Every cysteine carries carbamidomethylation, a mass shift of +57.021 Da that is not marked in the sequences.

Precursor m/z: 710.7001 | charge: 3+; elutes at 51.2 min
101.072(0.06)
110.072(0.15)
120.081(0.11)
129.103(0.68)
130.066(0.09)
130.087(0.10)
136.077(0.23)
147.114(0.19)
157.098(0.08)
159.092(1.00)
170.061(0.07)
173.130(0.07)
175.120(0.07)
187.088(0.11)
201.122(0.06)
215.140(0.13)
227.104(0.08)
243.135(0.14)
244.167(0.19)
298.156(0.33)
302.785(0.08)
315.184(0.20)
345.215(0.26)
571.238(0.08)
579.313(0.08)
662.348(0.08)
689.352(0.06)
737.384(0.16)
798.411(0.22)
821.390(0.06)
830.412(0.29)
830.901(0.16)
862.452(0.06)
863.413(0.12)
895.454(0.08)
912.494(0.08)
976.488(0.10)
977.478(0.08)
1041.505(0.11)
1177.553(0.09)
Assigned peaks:
110.072 → immonium H
120.081 → immonium F
129.103 → a2
130.087 → y1-17
147.114 → y1
157.098 → b2
159.092 → immonium W
215.140 → EI-28 internal
227.104 → PE internal
243.135 → EI internal
315.184 → a3
345.215 → y3
571.238 → PETNE internal
579.313 → y5
798.411 → b7
830.412 → y14^2
863.413 → y7
912.494 → y8-64
976.488 → y8
1041.505 → b9
Peptide: GVWKPETNEILHM[Oxidation]SFPTK (near certain)
Precursor mass error: +7.9 ppm | Explained intensity: 66% | Residues the ladder does not order: G1-V2, W3-K4, P5-T7, N8-E9, H12-M13, S14-F15, P16-T17

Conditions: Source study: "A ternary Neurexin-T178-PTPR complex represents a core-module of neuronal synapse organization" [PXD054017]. Organisms in this study: Mus musculus and Rattus norvegicus. Cleaved with trypsin. The spectra were recorded with HCD fragmentation.